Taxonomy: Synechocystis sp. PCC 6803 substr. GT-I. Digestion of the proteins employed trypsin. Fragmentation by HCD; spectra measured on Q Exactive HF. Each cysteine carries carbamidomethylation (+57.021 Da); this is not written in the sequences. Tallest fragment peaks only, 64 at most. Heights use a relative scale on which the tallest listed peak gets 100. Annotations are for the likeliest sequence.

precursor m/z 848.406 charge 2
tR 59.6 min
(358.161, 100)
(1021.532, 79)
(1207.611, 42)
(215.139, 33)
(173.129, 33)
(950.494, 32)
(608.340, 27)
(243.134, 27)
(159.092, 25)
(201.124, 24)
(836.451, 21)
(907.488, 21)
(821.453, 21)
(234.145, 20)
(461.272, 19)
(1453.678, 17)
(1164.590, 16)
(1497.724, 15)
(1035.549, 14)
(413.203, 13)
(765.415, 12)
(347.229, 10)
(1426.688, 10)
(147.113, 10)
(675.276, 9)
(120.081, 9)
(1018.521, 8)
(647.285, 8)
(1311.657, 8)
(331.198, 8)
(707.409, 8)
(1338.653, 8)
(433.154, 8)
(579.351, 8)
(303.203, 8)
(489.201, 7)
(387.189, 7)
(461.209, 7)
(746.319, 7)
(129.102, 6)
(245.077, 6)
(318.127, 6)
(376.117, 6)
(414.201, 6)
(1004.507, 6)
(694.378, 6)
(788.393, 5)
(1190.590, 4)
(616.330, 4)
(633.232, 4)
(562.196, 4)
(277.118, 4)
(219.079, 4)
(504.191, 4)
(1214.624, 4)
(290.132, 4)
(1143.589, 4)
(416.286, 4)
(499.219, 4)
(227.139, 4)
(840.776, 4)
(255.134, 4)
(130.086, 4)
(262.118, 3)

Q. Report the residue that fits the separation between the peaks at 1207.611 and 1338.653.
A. The gap comes to 131.042. The residue that fits is methionine (M), residue mass 131.040.

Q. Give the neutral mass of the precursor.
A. A neutral mass of 1694.797 Da follows from (m/z − 1.00728) × 2.

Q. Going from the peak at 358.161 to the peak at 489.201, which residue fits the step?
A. Measured gap 131.040 versus residue mass 131.040: a match to methionine (M).

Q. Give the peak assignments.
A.
147.113 y1 +K
234.145 y2 +S
347.229 y3 +L
461.272 y4 +N
608.340 y5 +F
707.409 y6 +V
821.453 y7 +N
950.494 y8 +E
1021.532 y9 +A
1207.611 y10 +W
1338.653 y11 +M
1453.678 y12 +D
243.134 b2 +LE
358.161 b3 +D
489.201 b4 +M
675.276 b5 +W
746.319 b6 +A
129.102 y1-H2O
130.086 y1-NH3
1004.507 y9-NH3
1190.590 y10-NH3
215.139 a2
461.209 a4
647.285 a5
173.129 internal LS-CO
201.124 internal LS
245.077 internal ED
262.118 internal FN
290.132 internal MW-CO
318.127 internal MW
376.117 internal EDM
414.201 internal AENV
433.154 internal DMW
504.191 internal DMWA
562.196 internal EDMW
120.081 immonium F
159.092 immonium W

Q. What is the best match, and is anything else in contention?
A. LEDMWAENVFNLSK (near certain, 99%)

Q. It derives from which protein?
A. Glutamate--ammonia ligase (glnN, P77970), residues 28 to 41.

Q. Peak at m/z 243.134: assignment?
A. The peak at m/z 243.134 is the ion b2, which here means the first 2 residues (LE), charge 1+.